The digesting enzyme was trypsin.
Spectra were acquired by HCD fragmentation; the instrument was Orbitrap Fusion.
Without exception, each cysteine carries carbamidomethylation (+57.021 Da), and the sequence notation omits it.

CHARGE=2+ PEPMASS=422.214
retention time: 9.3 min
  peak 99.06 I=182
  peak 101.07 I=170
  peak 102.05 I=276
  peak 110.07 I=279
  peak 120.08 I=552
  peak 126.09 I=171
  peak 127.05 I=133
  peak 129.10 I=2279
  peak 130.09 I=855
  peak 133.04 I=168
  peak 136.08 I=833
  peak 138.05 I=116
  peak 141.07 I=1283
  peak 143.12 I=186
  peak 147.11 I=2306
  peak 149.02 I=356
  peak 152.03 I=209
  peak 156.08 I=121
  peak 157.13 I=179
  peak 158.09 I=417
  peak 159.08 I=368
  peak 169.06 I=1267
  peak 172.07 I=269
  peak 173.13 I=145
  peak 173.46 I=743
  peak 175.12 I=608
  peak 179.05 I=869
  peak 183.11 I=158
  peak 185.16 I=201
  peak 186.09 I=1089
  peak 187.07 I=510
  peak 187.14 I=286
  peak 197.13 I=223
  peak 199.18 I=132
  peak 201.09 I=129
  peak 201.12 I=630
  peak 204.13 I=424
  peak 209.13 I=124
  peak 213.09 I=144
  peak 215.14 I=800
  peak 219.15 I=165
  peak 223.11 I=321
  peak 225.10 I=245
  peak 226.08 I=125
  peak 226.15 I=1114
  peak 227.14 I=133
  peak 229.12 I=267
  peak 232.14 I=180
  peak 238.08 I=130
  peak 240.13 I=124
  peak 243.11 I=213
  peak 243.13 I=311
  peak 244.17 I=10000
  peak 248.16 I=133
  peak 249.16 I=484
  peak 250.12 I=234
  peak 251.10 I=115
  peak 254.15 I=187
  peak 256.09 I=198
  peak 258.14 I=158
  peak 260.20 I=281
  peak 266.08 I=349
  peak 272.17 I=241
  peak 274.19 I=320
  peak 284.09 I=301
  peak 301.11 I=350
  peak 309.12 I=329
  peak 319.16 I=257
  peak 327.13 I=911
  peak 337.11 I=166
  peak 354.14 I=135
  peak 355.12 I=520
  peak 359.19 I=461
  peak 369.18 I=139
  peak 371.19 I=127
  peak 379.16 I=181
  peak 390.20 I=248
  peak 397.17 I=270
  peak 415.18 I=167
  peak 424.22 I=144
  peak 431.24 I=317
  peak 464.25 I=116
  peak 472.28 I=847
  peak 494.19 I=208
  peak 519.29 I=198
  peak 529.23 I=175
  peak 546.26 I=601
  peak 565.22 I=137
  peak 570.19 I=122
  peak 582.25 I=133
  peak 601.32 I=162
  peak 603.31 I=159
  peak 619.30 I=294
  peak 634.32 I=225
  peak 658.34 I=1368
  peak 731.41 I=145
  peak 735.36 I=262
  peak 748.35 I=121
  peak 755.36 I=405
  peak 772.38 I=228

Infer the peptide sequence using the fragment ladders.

A precursor at m/z 422.214 with charge 2+ means a neutral mass of 842.413 Da.

In the y series, reading runs from the C-terminus and begins at water plus a proton (19.018):
y1 147.11: +128.09 = K
y2 244.17: +97.06 = P
y3 359.19: +115.02 = D
y4 472.28: +113.09 = L/I
y5 601.32: +129.04 = E
y6 658.34: +57.02 = G
y7 772.38: +114.04 = N
Going from the last y ion to the whole peptide (MH+): 71.04 = A

The b series goes from the N-terminus, and its starting value is a proton (1.007):
b2 186.09: +185.08 = possibly A + N, or G + Q (order not shown)
b3 243.11: +57.02 = G

The peptide matched here is ANGELDPK; its mass is calculated as 842.413 Da. The masses do not tell L from I, so that choice is not read from the ladders.

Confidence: 0.99
Identified fragments:
147.11,y1
244.17,y2
359.19,y3
472.28,y4
601.32,y5
658.34,y6
772.38,y7
186.09,b2
243.11,b3
129.10,y1-H2O
130.09,y1-NH3
226.15,y2-H2O
227.14,y2-NH3
755.36,y7-NH3
169.06,b2-NH3
225.10,b3-H2O
226.08,b3-NH3
354.14,b4-H2O
355.12,b4-NH3
582.25,b6-H2O
158.09,a2
159.08,int. GE-CO
172.07,int. NG
187.07,int. GE
201.12,int. LD-CO
213.09,int. DP
215.14,int. EL-CO
229.12,int. LD
243.13,int. EL
301.11,int. NGE
415.18,int. GELD
102.05,imm(E)